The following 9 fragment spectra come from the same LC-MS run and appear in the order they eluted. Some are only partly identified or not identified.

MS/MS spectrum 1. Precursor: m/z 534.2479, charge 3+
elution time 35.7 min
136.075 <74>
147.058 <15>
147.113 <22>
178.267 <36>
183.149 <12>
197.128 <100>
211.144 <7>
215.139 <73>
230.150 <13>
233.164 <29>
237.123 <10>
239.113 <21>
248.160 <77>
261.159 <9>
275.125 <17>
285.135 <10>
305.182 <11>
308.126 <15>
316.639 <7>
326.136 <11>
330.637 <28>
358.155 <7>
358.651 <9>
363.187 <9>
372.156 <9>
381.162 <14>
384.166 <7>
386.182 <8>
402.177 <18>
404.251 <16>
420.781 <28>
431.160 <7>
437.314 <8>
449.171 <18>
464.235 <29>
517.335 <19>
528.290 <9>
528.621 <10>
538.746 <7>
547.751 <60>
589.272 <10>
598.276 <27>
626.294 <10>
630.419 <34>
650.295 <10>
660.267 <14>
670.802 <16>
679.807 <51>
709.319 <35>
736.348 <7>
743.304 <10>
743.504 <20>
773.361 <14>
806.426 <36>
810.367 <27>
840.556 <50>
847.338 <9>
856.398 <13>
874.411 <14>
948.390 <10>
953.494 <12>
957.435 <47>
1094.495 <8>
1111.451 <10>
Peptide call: EIYTHFTC[+71.0371]ATDTK (moderate, 75%); or none of these (very weak, 25%)
Peaks accounted for: 136.075 immonium Y; 147.113 y1; 215.139 a2; 230.150 y2-H2O; 239.113 internal TH; 248.160 y2; 285.135 internal HF; 363.187 y3; 384.166 internal YTH-H2O; 386.182 internal THF; 402.177 internal YTH; 464.235 y4; 538.746 y9-H2O²⁺; 547.751 y9²⁺; 589.272 y10-H2O²⁺; 598.276 y10²⁺; 626.294 b5-H2O; 670.802 y11-H2O²⁺; 679.807 y11²⁺; 709.319 y6; 736.348 y12²⁺; 773.361 b6-H2O; 810.367 y7; 874.411 b7-H2O; 957.435 y8; 1094.495 y9

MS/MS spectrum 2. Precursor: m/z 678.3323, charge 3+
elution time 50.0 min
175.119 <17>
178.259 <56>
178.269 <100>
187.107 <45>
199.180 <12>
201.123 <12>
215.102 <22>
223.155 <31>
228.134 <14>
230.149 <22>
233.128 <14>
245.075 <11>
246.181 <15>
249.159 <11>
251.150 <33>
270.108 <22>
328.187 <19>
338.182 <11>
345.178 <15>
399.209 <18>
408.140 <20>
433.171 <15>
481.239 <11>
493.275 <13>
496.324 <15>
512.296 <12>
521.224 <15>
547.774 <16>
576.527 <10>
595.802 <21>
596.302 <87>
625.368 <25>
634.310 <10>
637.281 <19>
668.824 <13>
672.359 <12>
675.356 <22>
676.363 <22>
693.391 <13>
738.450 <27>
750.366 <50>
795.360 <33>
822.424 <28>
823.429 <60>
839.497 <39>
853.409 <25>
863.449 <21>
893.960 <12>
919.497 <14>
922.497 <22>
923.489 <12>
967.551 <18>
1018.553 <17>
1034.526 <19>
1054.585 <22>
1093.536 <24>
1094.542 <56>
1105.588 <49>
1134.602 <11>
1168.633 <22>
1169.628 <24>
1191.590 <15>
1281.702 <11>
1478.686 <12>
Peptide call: DVIVQDDDVDC[+71.0371]TLVEKR (very weak, 35%); or none of these (moderate, 65%)
Peaks accounted for: 175.119 y1; 187.107 a2; 215.102 b2; 328.187 b3; 795.360 y13-NH3²⁺; 853.409 y14²⁺; 919.497 y7; 1034.526 y8; 1478.686 y12

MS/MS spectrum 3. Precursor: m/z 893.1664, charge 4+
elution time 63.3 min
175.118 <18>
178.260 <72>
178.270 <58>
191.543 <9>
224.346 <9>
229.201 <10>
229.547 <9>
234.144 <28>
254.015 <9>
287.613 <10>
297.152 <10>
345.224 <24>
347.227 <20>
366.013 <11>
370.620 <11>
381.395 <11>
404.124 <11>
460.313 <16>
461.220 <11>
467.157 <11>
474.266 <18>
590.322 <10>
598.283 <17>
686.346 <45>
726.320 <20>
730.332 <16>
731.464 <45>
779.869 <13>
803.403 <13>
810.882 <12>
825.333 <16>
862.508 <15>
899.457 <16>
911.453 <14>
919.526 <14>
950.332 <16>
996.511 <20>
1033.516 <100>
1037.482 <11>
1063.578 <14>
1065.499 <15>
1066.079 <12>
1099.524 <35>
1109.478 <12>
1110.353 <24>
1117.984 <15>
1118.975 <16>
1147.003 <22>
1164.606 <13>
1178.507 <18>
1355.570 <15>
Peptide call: KE[+14.0157]C[+57.0215]ENC[+57.0215]DC[+57.0215]LQGFQLTHSLGGGTGSGMGTLLISK (very weak, 10%); or KEC[+57.0215]E[+14.0157]NC[+57.0215]DC[+57.0215]LQGFQLTHSLGGGTGSGMGTLLISK (very weak, 10%); or KEC[+57.0215]ENC[+57.0215]D[+14.0157]C[+57.0215]LQGFQLTHSLGGGTGSGMGTLLISK (very weak, 10%); or K[+14.0157]EC[+57.0215]ENC[+57.0215]DC[+57.0215]LQGFQLTHSLGGGTGSGMGTLLISK (very weak, 5%); or none of these (moderate, 65%)
Peaks accounted for, taking the likeliest candidate: 234.144 y2; 347.227 y3; 404.124 internal C[+57.0215]EN; 460.313 y4; 467.157 b7-NH3²⁺; 731.464 y7; 862.508 y8; 919.526 y9; 950.332 b7; 1063.578 y11; 1109.478 b18-NH3²⁺; 1110.353 b8; 1117.984 b18²⁺

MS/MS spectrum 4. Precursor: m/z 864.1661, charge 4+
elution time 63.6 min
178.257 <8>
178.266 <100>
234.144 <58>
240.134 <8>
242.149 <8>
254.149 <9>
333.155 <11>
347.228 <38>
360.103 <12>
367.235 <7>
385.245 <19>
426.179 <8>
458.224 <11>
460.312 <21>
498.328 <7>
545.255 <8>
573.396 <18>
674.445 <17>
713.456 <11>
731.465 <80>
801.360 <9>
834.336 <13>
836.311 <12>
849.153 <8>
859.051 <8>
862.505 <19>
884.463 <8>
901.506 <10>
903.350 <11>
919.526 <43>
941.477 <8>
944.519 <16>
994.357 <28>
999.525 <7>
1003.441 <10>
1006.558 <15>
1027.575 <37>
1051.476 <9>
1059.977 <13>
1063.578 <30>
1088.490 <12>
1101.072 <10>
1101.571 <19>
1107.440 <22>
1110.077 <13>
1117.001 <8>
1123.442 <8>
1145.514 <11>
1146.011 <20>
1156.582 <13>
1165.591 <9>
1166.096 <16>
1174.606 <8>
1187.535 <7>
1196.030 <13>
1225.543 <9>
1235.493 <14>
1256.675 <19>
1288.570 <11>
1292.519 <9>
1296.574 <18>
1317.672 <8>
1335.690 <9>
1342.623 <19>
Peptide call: KEAESC[+71.0371]DC[+57.0215]LQGFQLTHSLGGGTGSGMGTLLISK (very weak, 35%); or KEAESC[+71.0371]DC[+57.0215]LQGFQLTHSLGGGTGSGMGTLLLSK (very weak, 35%); or none of these (very weak, 30%)
Peaks accounted for, taking the likeliest candidate: 234.144 y2; 240.134 b2-H2O; 242.149 internal LQ; 333.155 internal QGF; 347.228 y3; 385.245 internal GTLL; 458.224 b4; 460.312 y4; 545.255 b5; 573.396 y5; 674.445 y6; 713.456 y7-H2O; 731.465 y7; 834.336 b7; 862.505 y8; 919.526 y9; 994.357 b8; 999.525 y21-NH3²⁺; 1003.441 b17²⁺; 1006.558 y10; 1051.476 b18-NH3²⁺; 1059.977 b18²⁺; 1063.578 y11; 1088.490 b19²⁺; 1101.072 y23-H2O²⁺; 1101.571 y23-NH3²⁺; 1107.440 b9; 1110.077 y23²⁺; 1117.001 b20²⁺; 1145.514 b21²⁺; 1146.011 b21²⁺+i; 1165.591 y24-NH3²⁺; 1166.096 y24-NH3²⁺+i; 1196.030 b22²⁺; 1235.493 b10; 1292.519 b11; 1296.574 b25²⁺; 1317.672 y15-H2O; 1335.690 y15

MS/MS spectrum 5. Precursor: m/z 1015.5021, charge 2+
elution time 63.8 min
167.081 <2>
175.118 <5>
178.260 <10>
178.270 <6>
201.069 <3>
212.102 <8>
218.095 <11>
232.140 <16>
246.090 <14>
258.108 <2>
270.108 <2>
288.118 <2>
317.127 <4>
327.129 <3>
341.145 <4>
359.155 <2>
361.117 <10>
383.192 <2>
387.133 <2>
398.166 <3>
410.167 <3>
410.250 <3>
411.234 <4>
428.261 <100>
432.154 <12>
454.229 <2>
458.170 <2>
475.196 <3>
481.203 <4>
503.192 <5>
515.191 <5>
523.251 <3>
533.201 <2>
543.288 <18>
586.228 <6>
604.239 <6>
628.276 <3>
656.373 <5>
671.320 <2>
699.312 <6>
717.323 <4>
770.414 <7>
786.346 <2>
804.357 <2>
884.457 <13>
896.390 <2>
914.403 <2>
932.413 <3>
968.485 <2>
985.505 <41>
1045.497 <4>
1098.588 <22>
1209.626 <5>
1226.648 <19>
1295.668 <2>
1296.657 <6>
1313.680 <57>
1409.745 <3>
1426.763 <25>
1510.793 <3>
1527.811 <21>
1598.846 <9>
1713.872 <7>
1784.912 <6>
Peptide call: AC[+71.0371]ADATLSQITNNIDPVGR (moderate, 75%); or none of these (very weak, 25%)
Peaks accounted for: 175.118 y1; 218.095 a2; 232.140 y2; 246.090 b2; 258.108 internal ADA; 270.108 internal DAT-H2O; 288.118 internal DAT; 317.127 b3; 359.155 internal ADAT; 361.117 internal C[+71.0371]AD; 410.250 y4-H2O; 411.234 y4-NH3; 428.261 y4; 432.154 b4; 475.196 a5; 503.192 b5; 543.288 y5; 586.228 b6-H2O; 604.239 b6; 656.373 y6; 699.312 b7-H2O; 717.323 b7; 770.414 y7; 786.346 b8-H2O; 804.357 b8; 884.457 y8; 914.403 b9-H2O; 932.413 b9; 968.485 y9-NH3; 985.505 y9; 1045.497 b10; 1098.588 y10; 1209.626 y11-NH3; 1226.648 y11; 1295.668 y12-H2O; 1296.657 y12-NH3; 1313.680 y12; 1409.745 y13-NH3; 1426.763 y13; 1510.793 y14-NH3; 1527.811 y14; 1598.846 y15; 1713.872 y16; 1784.912 y17

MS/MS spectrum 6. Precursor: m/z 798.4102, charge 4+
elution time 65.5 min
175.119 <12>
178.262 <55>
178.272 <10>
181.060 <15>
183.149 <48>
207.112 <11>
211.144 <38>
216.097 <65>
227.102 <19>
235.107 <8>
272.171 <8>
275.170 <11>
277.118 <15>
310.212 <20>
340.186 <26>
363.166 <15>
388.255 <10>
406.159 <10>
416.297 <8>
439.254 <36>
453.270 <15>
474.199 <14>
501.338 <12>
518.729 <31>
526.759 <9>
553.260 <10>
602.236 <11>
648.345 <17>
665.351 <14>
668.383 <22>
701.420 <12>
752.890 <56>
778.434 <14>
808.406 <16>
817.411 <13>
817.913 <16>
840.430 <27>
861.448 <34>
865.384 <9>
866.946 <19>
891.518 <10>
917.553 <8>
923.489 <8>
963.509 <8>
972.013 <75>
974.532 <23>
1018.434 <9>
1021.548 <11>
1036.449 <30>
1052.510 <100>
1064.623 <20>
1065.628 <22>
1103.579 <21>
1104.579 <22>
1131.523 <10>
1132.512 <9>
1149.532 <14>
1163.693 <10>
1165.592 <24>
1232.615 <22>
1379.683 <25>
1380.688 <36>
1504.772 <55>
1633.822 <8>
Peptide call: YASIC[+71.0371]QQNGIVPIVEPEILPDGDHDLKR (moderate, 70%); or none of these (very weak, 30%)
Peaks accounted for: 175.119 y1; 183.149 internal PI-CO; 207.112 a2; 211.144 internal PI; 227.102 internal EP; 235.107 b2; 310.212 internal IVP; 340.186 internal PEI; 416.297 y3; 439.254 internal PIVE; 453.270 internal PEIL; 526.759 y9²⁺; 648.345 y17³⁺; 665.351 internal PIVEPE; 668.383 y5; 752.890 y13²⁺; 808.406 y14-H2O²⁺; 817.411 y14²⁺; 817.913 y14²⁺+i; 840.430 y7; 861.448 y23³⁺; 865.384 b7; 866.946 y15²⁺; 923.489 y16²⁺; 963.509 y17-NH3²⁺; 972.013 y17²⁺; 1018.434 b9-H2O; 1021.548 y18²⁺; 1036.449 b9; 1052.510 y9; 1131.523 b10-H2O; 1132.512 b10-NH3; 1149.532 b10; 1165.592 y10; 1504.772 y13; 1633.822 y14

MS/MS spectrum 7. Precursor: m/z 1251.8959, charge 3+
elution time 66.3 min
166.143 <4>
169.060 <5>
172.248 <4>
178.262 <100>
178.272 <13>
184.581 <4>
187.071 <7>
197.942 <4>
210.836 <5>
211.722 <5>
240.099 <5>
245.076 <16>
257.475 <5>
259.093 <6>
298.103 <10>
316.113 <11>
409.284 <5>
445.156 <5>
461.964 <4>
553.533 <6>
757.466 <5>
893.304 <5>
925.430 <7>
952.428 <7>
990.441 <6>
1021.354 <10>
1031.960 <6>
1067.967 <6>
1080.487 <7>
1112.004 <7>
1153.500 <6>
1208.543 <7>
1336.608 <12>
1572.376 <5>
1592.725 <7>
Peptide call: AAC[+57.0215]E[+14.0157]QLHQQQQQQQEETAAATLLLQGEEEGEED (very weak, 35%); or none of these (moderate, 65%)
Peaks accounted for: 245.076 y2-H2O; 298.103 internal GEE-H2O; 316.113 internal GEE; 445.156 internal GEEE; 893.304 y8; 925.430 b15²⁺; 952.428 b8; 1021.354 y9; 1031.960 b17-NH3²⁺; 1080.487 b9; 1208.543 b10; 1336.608 b11; 1592.725 b13

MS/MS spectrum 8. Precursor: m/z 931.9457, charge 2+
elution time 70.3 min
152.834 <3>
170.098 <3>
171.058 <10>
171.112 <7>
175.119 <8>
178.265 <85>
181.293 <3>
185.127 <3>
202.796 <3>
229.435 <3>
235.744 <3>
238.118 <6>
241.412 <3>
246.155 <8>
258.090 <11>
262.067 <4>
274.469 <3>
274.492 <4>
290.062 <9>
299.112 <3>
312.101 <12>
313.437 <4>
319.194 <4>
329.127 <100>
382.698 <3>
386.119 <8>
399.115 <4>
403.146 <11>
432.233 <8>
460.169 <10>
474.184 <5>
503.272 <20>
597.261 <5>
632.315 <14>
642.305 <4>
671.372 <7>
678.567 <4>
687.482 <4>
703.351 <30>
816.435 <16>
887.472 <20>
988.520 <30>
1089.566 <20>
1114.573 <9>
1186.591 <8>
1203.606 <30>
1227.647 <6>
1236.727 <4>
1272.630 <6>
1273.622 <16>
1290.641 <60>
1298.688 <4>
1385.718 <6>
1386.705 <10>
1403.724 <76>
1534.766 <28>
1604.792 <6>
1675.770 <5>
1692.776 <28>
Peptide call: unassigned

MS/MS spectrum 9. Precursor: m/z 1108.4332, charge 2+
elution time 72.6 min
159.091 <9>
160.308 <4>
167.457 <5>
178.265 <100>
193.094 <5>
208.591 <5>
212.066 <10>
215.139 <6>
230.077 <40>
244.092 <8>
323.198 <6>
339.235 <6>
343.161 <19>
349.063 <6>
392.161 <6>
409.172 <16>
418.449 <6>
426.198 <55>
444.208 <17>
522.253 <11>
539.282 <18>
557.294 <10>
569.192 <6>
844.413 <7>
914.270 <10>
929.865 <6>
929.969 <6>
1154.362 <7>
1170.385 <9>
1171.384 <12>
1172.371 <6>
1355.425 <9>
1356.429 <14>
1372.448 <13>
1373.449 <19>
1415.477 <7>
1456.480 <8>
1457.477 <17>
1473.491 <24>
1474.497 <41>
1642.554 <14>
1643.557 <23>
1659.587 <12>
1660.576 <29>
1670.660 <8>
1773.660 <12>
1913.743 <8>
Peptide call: DNLTLWTSDQQDDDGGEGNN, carrying a sodium ion in place of a proton (+21.982 Da) at an undetermined site (weak, 40%); or none of these (weak, 60%)
Peaks accounted for: 159.091 immonium W; 212.066 b2-H2O; 215.139 internal LT; 230.077 b2; 244.092 internal DQ; 343.161 b3; 426.198 b4-H2O; 444.208 b4; 539.282 b5-H2O; 557.294 b5; 569.192 y6; 844.413 b7; 914.270 y9; 1170.385 y11; 1171.384 y11+i; 1355.425 y13-NH3; 1356.429 y13-NH3+i; 1372.448 y13; 1373.449 y13+i; 1456.480 y14-NH3; 1473.491 y14; 1474.497 y14+i; 1642.554 y15-NH3; 1643.557 y15-NH3+i; 1659.587 y15

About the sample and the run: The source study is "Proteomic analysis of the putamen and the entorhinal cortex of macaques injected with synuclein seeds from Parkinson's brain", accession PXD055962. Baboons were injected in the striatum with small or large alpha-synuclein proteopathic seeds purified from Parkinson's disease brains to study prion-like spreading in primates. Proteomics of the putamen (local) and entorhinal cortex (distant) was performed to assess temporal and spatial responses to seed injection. Cleaved with trypsin. Fragmentation: HCD; instrument: Orbitrap Fusion Lumos.